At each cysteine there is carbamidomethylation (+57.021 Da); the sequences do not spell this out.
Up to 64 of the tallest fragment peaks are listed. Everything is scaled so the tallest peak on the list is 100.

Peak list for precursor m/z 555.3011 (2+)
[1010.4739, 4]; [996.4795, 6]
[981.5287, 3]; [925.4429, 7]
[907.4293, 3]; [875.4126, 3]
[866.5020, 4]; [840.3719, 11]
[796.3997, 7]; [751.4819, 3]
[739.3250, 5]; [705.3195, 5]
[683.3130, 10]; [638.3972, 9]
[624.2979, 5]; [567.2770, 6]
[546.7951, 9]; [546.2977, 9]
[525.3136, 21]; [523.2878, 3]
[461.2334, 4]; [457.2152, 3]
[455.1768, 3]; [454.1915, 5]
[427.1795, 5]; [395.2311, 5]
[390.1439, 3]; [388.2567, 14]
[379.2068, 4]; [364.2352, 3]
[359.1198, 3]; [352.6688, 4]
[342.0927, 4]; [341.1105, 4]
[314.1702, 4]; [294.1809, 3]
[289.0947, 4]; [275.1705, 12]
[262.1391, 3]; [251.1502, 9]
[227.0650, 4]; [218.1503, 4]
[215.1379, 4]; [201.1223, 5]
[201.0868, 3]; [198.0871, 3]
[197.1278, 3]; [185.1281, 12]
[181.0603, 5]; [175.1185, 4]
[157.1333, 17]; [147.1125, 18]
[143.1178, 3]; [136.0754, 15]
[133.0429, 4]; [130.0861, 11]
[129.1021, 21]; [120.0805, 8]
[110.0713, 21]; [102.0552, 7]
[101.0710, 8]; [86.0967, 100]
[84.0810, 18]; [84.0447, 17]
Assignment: QDDLIHLGAK
Certainty: secure, 99%
Chemical formula: C48H80N14O16 | Calculated mass: 1108.5877 Da | Mass error: -0.0 ppm | Explained intensity: 66% | Backbone bonds with an ion: 9 of 9 | From protein: Inactive rhomboid protein 2 (MEDL_40396, A0A8S3T0R8) | Neutral mass: 1108.588 Da | Stretches of unproven order: none
Fragment assignments:
  84.0447 imm Q-NH3
  84.0810 imm K-NH3
  86.0967 imm L/I
  101.0710 a1
  110.0713 imm H
  129.1021 y1-H2O
  130.0861 y1-NH3
  147.1125 y1
  201.1223 y2-NH3
  218.1503 y2
  227.0650 b2-NH3
  251.1502 internal-IH
  275.1705 y3
  341.1105 b3-H2O
  342.0927 b3-NH3
  352.6688 b6-H2O++
  359.1198 b3
  364.2352 internal-LIH
  379.2068 internal-HLGA
  388.2567 y4
  454.1915 b4-H2O
  455.1768 b4-NH3
  525.3136 y5
  546.2977 precursor-H2O++
  546.7951 precursor-H2O++ iso1
  567.2770 b5-H2O
  638.3972 y6
  705.3195 b6-NH3
  751.4819 y7
  866.5020 y8
  981.5287 y9

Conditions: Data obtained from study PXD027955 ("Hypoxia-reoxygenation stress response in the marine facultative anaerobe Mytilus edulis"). Taxon: Mytilus edulis. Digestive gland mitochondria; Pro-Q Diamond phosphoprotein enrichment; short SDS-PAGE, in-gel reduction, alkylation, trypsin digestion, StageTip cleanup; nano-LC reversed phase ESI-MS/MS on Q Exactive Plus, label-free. Proteolysis: trypsin.